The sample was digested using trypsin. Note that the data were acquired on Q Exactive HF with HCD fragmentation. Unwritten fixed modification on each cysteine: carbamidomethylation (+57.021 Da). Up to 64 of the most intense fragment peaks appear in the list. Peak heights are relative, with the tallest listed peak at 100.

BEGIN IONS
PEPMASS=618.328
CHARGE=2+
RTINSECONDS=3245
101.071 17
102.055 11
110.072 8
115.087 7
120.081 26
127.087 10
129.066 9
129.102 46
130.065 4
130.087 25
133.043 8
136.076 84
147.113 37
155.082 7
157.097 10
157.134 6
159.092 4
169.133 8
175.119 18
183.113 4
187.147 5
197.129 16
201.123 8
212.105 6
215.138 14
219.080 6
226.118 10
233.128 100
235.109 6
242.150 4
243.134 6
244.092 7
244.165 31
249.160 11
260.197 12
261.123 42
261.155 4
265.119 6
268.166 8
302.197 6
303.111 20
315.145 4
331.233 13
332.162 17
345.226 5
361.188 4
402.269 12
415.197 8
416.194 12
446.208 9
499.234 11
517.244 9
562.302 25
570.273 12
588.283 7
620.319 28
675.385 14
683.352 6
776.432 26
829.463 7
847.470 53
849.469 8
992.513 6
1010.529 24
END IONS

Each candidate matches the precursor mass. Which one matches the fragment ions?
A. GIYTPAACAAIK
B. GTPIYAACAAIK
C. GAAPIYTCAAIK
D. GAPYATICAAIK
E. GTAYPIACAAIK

Which one? D, GAPYATICAAIK.

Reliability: 0.99
Interpreted peaks:
Imm-Y	136.08
y(8)	847.47
y(1)-H2O	129.10
y(1)	147.11
y(7)	776.43
y(5)	562.30
y(1)-NH3	130.09
y(9)	1010.53
internal-CAA	303.11
a(2)	101.07
internal-APY	332.16
y(6)	675.39
y(3)	331.23
internal-ICAA	416.19
y(2)	260.20
y(4)	402.27
b(3)	226.12
b(2)	129.07
internal-ATIC	446.21
Imm-C(cam)	133.04
y(8)-H2O	829.46